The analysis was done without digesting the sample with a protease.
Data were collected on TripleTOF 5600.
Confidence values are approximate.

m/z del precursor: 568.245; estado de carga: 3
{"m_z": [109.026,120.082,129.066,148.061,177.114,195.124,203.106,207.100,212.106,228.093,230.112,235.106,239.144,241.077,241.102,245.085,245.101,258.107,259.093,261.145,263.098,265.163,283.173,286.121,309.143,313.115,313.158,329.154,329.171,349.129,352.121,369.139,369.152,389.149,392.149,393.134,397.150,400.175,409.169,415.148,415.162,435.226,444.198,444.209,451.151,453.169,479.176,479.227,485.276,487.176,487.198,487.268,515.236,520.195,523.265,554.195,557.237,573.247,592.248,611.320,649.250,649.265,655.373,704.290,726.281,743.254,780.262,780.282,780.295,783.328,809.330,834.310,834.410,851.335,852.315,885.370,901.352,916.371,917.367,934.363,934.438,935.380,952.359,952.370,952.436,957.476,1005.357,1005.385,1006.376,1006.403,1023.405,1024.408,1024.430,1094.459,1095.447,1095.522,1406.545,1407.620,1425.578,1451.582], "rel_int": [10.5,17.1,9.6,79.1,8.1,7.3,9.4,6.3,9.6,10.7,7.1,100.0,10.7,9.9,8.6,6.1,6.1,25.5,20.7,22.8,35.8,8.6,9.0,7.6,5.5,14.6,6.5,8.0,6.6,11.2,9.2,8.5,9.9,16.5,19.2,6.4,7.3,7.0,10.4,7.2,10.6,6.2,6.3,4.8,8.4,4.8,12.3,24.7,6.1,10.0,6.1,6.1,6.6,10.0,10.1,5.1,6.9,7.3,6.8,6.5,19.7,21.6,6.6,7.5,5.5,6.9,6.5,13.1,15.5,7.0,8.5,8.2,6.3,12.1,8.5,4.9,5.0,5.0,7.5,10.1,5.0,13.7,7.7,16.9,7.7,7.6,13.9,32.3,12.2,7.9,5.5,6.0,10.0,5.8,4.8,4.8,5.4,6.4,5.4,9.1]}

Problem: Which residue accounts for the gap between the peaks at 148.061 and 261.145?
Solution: They sit 113.084 apart, and that matches leucine or isoleucine (L/I) (residue mass 113.084).

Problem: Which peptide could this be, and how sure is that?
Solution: DFEQEMATAASSSSLE (prob. 0.99)

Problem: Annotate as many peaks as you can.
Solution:
* 120.082 = immonium F
* 148.061 = y1
* 212.106 = internal AAS-H2O
* 230.112 = internal AAS
* 235.106 = a2
* 245.085 = b2-H2O
* 261.145 = y2
* 263.098 = b2
* 389.149 = internal QEM
* 392.149 = b3
* 520.195 = b4
* 649.250 = b5
* 780.282 = b6
* 834.310 = b7-NH3
* 834.410 = y9-H2O
* 851.335 = b7
* 934.363 = b8-H2O
* 935.380 = b8-NH3
* 952.370 = b8
* 1005.385 = b9-H2O
* 1006.376 = b9-NH3
* 1006.403 = b9-H2O iso1
* 1023.405 = b9
* 1024.408 = b9 iso1
* 1094.459 = b10
* 1095.447 = b10 iso1
* 1425.578 = b14-NH3

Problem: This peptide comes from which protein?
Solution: Actin, cytoplasmic 2 (ACTG1, P63261), residues 222 to 237 (shared; other genes: 2).

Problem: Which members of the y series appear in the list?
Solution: y1 and y2.